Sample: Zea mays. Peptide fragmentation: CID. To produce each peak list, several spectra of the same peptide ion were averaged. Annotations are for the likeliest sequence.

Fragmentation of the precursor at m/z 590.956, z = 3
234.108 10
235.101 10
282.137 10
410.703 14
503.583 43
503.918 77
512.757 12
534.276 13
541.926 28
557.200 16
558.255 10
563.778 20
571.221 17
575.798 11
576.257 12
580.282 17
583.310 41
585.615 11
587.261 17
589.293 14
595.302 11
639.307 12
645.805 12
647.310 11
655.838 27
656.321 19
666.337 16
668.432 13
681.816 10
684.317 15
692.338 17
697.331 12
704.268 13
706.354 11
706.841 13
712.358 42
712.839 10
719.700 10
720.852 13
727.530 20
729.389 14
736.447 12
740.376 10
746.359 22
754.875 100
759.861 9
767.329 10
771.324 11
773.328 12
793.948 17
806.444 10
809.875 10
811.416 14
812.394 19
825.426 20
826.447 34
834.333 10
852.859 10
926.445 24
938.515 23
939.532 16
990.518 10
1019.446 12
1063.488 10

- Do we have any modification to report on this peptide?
  Modifications to report: none.

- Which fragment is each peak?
  a2 235.101, y13+++ 503.583, y13+++ isotope 503.918, y9++ 534.276, y14+++ 541.926, internal PTDQE 571.221, y5 583.310, y10-H2O++ 589.293, y11-NH3++ 647.310, y11++ 655.838, internal PTDQEL 684.317, y12-H2O++ 697.331, b6 704.268, y12++ 706.354, y6 712.358, y13-NH3++ 746.359, y13++ 754.875, y14++ 812.394, y7 825.426, y8 938.515, y8 isotope 939.532

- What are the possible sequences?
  {"FDPTDQELLEHLEGK": "99%"}